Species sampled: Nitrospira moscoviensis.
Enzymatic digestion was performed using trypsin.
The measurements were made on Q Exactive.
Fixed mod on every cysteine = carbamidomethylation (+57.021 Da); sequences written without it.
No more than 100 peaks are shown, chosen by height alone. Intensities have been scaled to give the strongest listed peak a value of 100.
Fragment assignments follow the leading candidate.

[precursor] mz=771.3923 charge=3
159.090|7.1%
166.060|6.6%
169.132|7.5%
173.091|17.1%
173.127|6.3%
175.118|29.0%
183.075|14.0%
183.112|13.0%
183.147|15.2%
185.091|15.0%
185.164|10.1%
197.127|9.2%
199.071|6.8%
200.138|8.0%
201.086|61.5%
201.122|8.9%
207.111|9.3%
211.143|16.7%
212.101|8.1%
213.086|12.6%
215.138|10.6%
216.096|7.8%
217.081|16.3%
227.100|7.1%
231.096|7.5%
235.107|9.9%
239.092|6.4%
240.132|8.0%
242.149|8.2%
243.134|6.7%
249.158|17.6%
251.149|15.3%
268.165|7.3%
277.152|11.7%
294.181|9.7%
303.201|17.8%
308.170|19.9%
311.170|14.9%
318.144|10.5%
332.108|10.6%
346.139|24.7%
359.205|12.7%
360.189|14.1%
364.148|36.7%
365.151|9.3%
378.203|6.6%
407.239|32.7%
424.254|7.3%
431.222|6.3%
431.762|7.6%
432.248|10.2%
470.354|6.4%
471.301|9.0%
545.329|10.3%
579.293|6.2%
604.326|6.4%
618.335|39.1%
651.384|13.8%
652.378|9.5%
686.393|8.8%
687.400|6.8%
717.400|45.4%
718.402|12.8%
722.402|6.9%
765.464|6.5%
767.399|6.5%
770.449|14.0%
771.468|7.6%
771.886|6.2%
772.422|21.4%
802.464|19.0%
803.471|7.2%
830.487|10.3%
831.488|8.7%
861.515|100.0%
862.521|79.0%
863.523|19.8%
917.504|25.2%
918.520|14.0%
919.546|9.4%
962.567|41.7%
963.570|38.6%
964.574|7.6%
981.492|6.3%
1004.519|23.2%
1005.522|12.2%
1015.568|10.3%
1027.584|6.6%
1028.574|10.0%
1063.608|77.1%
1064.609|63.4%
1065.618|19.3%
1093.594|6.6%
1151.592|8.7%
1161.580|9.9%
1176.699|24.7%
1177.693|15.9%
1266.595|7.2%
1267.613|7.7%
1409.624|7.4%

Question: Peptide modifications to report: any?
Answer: No modification to report.

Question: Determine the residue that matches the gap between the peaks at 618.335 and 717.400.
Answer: The gap equals 99.065 and corresponds to valine (V), which has a residue mass of 99.068.

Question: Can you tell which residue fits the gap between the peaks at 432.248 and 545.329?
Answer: The two peaks differ by 113.081; this matches leucine or isoleucine (L/I), residue mass 113.084.

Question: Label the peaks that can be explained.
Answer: 251.149 b2, 303.201 y3, 308.170 b3, 311.170 internal VPN, 332.108 internal SED, 359.205 b7^2+, 407.239 b4, 424.254 internal PNVL, 432.248 y4, 545.329 y5, 618.335 b6, 717.400 b7, 718.402 b7 isotope, 802.464 y8, 803.471 y8 isotope, 830.487 b8, 831.488 b8 isotope, 917.504 b9, 1004.519 y10, 1005.522 y10 isotope, 1151.592 y11, 1161.580 b11

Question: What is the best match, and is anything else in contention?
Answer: IHGVPNVLSEDFSDGSLLEGVK (confidence 99%)
Further peaks fit a co-eluting peptide: EAYLTTPIYSLIR, 2+, precursor 770.42. Ions: 175.118 y1, 201.086 b2, 364.148 b3, 651.384 y5, 861.515 y7, 962.567 y8, 1063.608 y9, 1176.699 y10